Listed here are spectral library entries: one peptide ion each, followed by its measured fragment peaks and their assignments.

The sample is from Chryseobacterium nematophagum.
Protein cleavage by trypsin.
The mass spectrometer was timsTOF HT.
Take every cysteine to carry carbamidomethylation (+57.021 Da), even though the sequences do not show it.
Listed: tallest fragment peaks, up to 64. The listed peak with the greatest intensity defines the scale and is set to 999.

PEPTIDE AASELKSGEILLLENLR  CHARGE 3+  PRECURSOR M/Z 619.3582
245.093 <39>
345.135 <31>
379.231 <37> "y6^2"
385.213 <36> "y3-NH3"
402.246 <54> "y3"
454.229 <67> "b5-H2O"
472.239 <50> "b5"
482.770 <39>
487.282 <32>
513.275 <55> "y4-H2O"
515.282 <107>
524.735 <35>
531.287 <415> "y4"
531.304 <85>
541.309 <51>
546.637 <35>
561.672 <33>
578.792 <52>
597.758 <33>
600.357 <40>
606.849 <34> "b12^2"
610.354 <51>
612.333 <43>
614.335 <44>
626.342 <67>
628.363 <61>
628.375 <72>
644.375 <999> "y5"
644.392 <68>
646.370 <39>
686.351 <42>
692.909 <38> "y12^2"
714.916 <35>
731.359 <39>
744.383 <40> "b8"
749.457 <34> "y13^2"
757.456 <939> "y6"
759.478 <48>
788.443 <31>
830.962 <38>
841.484 <40> "b16^2"
844.432 <34>
845.457 <31>
848.995 <36>
854.528 <61>
856.428 <33>
857.485 <59> "y15^2"
857.510 <79>
859.018 <40>
870.541 <237> "y7"
873.431 <279> "b9"
874.421 <107>
893.506 <47>
901.485 <41>
915.489 <40>
957.524 <82>
960.518 <34>
983.618 <51> "y8"
986.518 <495> "b10"
1099.601 <235> "b11"
1099.631 <69>
1130.456 <33>
1256.730 <33> "y11"
1855.923 <63>
Certainty: 99%

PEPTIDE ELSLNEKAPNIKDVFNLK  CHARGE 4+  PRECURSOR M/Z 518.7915
262.111 <101>
325.187 <151> "PNI internal"
366.208 <150>
412.728 <145>
422.258 <148>
433.719 <144>
439.743 <209>
472.287 <126>
494.280 <141>
498.264 <119>
499.952 <201>
501.289 <129>
502.335 <154>
521.292 <107>
521.304 <224> "y4"
538.301 <104>
539.258 <136>
576.327 <103>
581.657 <142> "y15^3"
594.341 <292> "y10^2"
594.363 <166>
605.295 <105>
605.343 <203>
610.016 <132>
611.121 <104>
620.320 <161>
620.376 <253> "y5"
629.867 <431> "y11^2"
630.360 <103>
631.375 <173>
633.284 <327>
643.339 <99>
649.684 <128>
654.035 <125>
666.359 <171>
669.363 <97>
677.845 <123>
685.855 <125>
685.872 <132>
718.368 <111> "y6-NH3"
735.401 <999> "y6"
735.479 <106>
736.382 <104>
744.463 <125>
748.503 <105>
762.375 <151>
780.353 <171>
808.465 <113>
815.451 <460> "y14^2"
824.449 <101>
842.522 <236>
854.433 <290>
863.499 <571> "y7"
874.465 <171>
900.409 <198>
1091.637 <140>
1170.627 <379>
1187.675 <739> "y10"
1386.811 <451> "y12"
1515.859 <320> "y13"
1629.896 <836> "y14"
1743.999 <289>
1830.003 <975>
1830.015 <861> "y16"
Certainty: 99%